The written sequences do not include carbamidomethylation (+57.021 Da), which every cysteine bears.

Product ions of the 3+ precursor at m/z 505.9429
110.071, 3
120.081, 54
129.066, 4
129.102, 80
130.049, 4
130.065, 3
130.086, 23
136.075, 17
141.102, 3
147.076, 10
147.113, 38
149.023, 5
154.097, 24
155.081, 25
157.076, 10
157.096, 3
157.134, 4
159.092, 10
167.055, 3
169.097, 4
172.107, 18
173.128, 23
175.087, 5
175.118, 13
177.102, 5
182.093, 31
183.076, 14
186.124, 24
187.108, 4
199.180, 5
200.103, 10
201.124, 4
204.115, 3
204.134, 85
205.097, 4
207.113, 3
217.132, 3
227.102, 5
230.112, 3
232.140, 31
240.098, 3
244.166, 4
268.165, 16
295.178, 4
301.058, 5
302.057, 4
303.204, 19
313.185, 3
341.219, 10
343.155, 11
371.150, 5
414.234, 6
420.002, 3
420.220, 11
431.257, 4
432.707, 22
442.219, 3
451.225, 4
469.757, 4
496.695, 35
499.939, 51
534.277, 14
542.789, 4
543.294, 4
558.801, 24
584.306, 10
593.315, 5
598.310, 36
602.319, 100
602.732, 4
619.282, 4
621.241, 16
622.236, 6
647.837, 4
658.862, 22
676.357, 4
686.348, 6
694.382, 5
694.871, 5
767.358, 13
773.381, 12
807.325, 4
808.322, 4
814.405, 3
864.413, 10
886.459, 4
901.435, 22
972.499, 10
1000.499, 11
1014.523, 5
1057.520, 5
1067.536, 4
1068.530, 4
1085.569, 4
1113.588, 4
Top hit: QAISSVRDVEQVGK
Assignment confidence: 99%
Runners-up: -
Mods: none
Elemental formula: C63H110N20O23
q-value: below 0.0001
Source protein: Large ribosomal subunit protein bL17 (rplQ, B8H4G0)
Species: Caulobacter vibrioides
Neutral mass: 1514.807 Da
Fragment assignments:
129.10 y1-H2O
130.09 y1-NH3
147.11 y1
157.10 VG internal
172.11 a2
173.13 IS-CO internal
182.09 b2-H2O
183.08 b2-NH3
186.12 y2-H2O
187.11 y2-NH3
200.10 b2
201.12 IS internal
204.13 y2
295.18 b3-H2O
303.20 y3
313.19 b3
414.23 y4-NH3
420.22 b8-H2O²⁺
431.26 y4
469.76 b9-H2O²⁺
499.94 parent-H2O³⁺
534.28 b10-H2O²⁺
543.29 b10²⁺
558.80 y10²⁺
593.32 y11-H2O²⁺
598.31 b11-H2O²⁺
602.32 y11²⁺
647.84 b12-H2O²⁺
658.86 y12²⁺
676.36 b13-H2O²⁺
694.38 y13²⁺
1067.54 b10-H2O
1068.53 b10-NH3
1085.57 b10

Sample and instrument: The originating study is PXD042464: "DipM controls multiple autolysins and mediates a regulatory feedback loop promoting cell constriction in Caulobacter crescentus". In terms of species, the sample is from Caulobacter vibrioides. Experimental condition: strain: NA1000 derivative; material: cells; extract: anti-FLAG co-immunoprecipitation after formaldehyde crosslinking. Protease: trypsin. Note that the data were acquired on Q Exactive Plus with HCD fragmentation.